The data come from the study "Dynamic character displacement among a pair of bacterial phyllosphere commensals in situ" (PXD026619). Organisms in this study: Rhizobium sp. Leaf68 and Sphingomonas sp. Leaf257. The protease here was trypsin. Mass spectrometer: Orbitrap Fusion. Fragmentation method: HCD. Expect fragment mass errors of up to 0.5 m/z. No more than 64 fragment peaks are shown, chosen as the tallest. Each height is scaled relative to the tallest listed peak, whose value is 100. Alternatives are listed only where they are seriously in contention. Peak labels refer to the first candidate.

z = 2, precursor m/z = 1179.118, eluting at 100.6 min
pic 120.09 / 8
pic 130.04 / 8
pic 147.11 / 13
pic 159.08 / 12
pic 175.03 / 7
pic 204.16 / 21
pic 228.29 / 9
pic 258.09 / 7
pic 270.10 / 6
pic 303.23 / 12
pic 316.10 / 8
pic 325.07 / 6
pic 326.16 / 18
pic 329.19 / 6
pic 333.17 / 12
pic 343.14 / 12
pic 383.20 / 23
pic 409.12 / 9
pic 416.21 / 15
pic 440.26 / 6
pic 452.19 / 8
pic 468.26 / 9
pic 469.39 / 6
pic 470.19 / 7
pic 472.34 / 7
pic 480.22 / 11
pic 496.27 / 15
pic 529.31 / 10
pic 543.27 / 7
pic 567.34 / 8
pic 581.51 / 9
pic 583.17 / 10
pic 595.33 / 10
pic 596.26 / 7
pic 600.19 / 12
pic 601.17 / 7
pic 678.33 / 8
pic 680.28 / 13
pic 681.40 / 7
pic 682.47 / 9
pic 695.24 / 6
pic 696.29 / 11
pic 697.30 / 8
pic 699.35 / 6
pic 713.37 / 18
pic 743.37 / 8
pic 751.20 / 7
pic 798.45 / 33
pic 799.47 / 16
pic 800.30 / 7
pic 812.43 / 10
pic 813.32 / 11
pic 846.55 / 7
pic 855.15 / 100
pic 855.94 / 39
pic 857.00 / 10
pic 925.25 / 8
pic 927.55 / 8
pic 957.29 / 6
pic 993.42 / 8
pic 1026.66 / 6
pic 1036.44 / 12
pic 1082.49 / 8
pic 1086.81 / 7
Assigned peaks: y8 798.45; y2 204.16; b7 713.37; b3-17 326.16; y8 M+1 799.47; y4 416.21; y1 147.11; b6 600.19; y3 303.23; b3 343.14; b7-17 696.29; y5 529.31; b8 812.43; b6-17 583.17; y9 927.55; y1-17 130.04; b4 472.34; b5 543.27; b7-18 695.24; b3-18 325.07; y10 1026.66
Candidates:
1. NLDEAGIVYVGAEVEPGDILVGK (confidence 0.99)
Formula: C105H169N25O36 | Monoisotopic mass: 2356.2162 Da | Matched intensity: 34% | Bond coverage: 14 of 22 | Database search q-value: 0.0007 | Neutral mass: 2356.221 Da